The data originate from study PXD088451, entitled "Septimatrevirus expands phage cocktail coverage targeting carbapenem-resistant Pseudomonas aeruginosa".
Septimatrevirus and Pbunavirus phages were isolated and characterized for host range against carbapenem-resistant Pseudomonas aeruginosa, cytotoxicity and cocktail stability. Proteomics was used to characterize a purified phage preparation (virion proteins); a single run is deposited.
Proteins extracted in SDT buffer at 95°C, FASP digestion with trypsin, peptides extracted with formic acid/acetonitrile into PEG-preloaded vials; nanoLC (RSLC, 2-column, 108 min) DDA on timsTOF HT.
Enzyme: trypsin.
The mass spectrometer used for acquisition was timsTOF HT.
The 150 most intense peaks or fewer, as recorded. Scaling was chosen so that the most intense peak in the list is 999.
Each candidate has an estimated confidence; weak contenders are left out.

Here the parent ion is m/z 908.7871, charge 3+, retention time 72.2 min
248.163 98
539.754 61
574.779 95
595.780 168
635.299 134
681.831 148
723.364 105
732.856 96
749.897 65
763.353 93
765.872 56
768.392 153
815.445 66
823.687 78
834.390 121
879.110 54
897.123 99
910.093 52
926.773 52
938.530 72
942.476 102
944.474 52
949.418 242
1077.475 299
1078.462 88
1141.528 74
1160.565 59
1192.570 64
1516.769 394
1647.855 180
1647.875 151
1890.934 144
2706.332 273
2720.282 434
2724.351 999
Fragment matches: 574.779 -> b10++, 595.780 -> y11++, 635.299 -> y6, 681.831 -> y13++, 723.364 -> b13-H2O++, 763.353 -> y7, 834.390 -> y8, 949.418 -> y9, 1077.475 -> y10, 1516.769 -> b14-H2O, 1647.855 -> b15, 1890.934 -> b17
Best match: EIFSKQTADQLTTAIQDAQNDSATK (0.90)
Modifications: none
Chemical formula: C114H186N32O45
Monoisotopic mass: 2723.3250 Da
Precursor error: +5.3 ppm
Cleavages seen: 8 of 24
Protein match: Internal (Core) protein (A0A6M4B765)
Location: 831-855
Precursor neutral mass: 2723.339 Da
Stretches of unproven order: E1-Q10, L11-T12, T13-A14, N20-K25